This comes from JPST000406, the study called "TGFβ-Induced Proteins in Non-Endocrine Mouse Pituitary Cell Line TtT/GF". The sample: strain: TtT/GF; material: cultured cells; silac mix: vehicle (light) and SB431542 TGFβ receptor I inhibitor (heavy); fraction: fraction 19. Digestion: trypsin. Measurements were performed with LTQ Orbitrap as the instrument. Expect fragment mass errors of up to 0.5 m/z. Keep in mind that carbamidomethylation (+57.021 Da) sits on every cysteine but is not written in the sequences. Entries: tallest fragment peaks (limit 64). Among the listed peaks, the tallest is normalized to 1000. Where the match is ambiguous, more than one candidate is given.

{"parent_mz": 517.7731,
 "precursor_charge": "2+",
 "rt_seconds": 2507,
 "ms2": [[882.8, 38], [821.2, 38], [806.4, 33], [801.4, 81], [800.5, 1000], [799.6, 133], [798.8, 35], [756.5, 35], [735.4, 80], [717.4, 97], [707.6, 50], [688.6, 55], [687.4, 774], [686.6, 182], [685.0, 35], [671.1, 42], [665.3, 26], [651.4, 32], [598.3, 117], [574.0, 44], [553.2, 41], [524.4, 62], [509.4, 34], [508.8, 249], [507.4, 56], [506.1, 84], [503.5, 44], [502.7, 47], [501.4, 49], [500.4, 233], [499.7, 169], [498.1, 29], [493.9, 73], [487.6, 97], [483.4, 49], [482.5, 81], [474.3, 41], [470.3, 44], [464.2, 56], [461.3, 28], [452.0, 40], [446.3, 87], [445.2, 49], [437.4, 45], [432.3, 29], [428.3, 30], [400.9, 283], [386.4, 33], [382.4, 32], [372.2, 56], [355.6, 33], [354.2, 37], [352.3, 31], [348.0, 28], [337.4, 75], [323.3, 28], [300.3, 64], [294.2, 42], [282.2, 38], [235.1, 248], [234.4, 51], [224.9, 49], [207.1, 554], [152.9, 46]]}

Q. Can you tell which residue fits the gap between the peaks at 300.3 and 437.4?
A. Difference 137.1, in line with histidine (H) (residue mass 137.1).

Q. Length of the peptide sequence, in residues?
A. Its length is 8 residues.

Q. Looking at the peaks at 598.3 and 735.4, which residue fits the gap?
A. Taking the difference yields 137.1, in agreement with histidine (H), residue mass 137.1.

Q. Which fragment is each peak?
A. 300.3 y2, 437.4 y3, 687.4 y5, 800.5 y6, 400.9 y6^2+, 474.3 y7^2+, 235.1 b2, 598.3 b5, 735.4 b6, 282.2 y2-18, 717.4 b6-18, 207.1 a2, 508.8 p-18^2+, 688.6 y5 isotope, 801.4 y6 isotope

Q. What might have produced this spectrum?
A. SFLYSHFK(+6)
Confidence: almost certain
Next best: none

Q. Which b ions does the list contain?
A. b2, b5 and b6.

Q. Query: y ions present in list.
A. y2, y3, y5, y6 and y7.